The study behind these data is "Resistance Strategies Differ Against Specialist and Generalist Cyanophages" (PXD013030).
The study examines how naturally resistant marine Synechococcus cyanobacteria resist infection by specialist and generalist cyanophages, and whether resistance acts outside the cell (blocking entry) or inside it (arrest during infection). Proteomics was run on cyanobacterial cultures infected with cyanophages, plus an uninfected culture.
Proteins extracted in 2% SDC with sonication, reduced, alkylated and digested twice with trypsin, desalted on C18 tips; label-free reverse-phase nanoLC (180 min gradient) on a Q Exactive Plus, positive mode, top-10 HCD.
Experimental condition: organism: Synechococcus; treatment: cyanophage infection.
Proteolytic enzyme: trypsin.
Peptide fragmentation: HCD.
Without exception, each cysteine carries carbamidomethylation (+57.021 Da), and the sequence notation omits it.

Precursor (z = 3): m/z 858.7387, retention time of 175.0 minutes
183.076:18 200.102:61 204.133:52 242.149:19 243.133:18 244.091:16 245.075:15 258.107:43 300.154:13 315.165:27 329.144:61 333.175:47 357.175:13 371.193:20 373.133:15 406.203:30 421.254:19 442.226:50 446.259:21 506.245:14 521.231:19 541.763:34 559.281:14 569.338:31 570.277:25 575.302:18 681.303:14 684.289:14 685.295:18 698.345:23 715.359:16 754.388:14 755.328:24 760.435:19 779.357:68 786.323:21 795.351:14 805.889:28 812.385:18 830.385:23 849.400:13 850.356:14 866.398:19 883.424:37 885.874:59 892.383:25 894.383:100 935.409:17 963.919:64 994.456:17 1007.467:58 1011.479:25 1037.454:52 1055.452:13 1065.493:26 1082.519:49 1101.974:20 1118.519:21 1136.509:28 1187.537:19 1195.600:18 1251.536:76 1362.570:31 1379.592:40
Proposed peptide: AQEIQQNAQALQDELDGM(ox)EIEGK (confidence 99%)
Mass error: +1.1 ppm
Intensity explained: 65%
Precursor neutral mass: 2573.194 Da
Residues the ladder does not order: A1-Q2, G17-M18, G22-K23
Annotation: {"204.13": "y2", "333.18": "y3", "446.26": "y4", "575.30": "y5", "779.36": "y7", "894.38": "y8", "1007.47": "y9", "1136.51": "y10", "1251.54": "y11", "1379.59": "y12", "200.10": "b2", "329.14": "b3", "442.23": "b4", "698.35": "b6", "812.39": "b7", "883.42": "b8", "1011.48": "b9", "1082.52": "b10", "1195.60": "b11", "315.17": "y3-18", "715.36": "y7-64", "830.39": "y8-64", "1187.54": "y11-64", "1362.57": "y12-17", "183.08": "b2-17", "866.40": "b8-17", "994.46": "b9-17", "1065.49": "b10-17", "242.15": "IQ internal", "243.13": "EI internal", "244.09": "QD internal", "245.08": "DE internal", "258.11": "QE internal", "300.15": "IEG internal", "357.18": "LQD internal", "371.19": "QEI internal", "373.13": "QDE internal"}